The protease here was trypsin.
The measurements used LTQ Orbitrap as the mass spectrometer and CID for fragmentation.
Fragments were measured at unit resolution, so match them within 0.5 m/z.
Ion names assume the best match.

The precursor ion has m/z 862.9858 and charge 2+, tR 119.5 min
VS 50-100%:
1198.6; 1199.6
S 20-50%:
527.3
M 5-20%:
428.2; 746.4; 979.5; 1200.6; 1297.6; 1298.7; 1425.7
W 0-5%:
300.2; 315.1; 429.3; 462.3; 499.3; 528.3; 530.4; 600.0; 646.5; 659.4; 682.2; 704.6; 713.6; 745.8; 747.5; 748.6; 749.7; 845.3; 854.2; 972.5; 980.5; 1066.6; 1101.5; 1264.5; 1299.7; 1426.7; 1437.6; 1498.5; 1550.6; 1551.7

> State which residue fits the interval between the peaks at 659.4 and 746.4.
They sit 87.0 apart, and that matches serine (S) (residue mass 87.0).

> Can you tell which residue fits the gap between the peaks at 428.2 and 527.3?
The gap is 99.1, which matches valine (V), residue mass 99.1.

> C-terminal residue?
It is arginine (R).

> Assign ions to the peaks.
300.2 b2; 428.2 b3; 429.3 b3+i; 499.3 a4; 527.3 b4; 528.3 b4+i; 530.4 y4; 600.0 y10(2+); 659.4 y5; 713.6 y12(2+); 746.4 y6; 747.5 y6+i; 972.5 y8; 979.5 b8; 980.5 b8+i; 1066.6 b9; 1198.6 y10; 1199.6 y10+i; 1297.6 y11; 1298.7 y11+i; 1425.7 y12; 1426.7 y12+i

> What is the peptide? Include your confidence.
LWQVPEILSEEILR, very high

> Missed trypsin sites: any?
It has none.